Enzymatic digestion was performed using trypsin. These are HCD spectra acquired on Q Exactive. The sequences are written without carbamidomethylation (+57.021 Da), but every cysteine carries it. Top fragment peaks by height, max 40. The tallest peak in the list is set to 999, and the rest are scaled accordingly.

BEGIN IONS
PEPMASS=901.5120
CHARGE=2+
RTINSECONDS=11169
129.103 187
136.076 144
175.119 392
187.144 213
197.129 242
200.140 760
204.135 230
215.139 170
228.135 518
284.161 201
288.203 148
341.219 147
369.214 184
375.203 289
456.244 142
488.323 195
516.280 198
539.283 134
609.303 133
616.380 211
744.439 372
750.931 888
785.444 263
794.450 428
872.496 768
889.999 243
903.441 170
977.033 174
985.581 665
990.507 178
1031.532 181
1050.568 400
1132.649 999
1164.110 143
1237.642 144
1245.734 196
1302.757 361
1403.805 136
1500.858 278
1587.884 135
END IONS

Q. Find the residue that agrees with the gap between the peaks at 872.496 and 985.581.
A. A residue mass of 113.084, that of leucine or isoleucine (L/I), matches the observed gap of 113.085.

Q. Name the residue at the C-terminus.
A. It is arginine (R).

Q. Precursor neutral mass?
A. Multiplying (m/z − 1.00728) by 2 gives a neutral mass of 1801.009 Da.

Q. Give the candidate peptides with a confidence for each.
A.
* ITSPTGLFIQQQSLLR - 0.99

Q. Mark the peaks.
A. 175.119 y_1, 187.144 a_2, 197.129 b_2-H2O, 215.139 b_2, 284.161 b_3-H2O, 288.203 y_2, 369.214 int. PTGL, 488.323 y_4, 516.280 int. PTGLF, 539.283 b_6-H2O, 616.380 y_5, 744.439 y_6, 750.931 y_13^2, 785.444 y_14-H2O^2, 794.450 y_14^2, 872.496 y_7, 985.581 y_8, 1132.649 y_9, 1245.734 y_10, 1302.757 y_11, 1403.805 y_12, 1500.858 y_13, 1587.884 y_14

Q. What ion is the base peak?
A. The m/z 1132.649 peak is y_9, meaning the last 9 residues (FIQQQSLLR), charge 1+.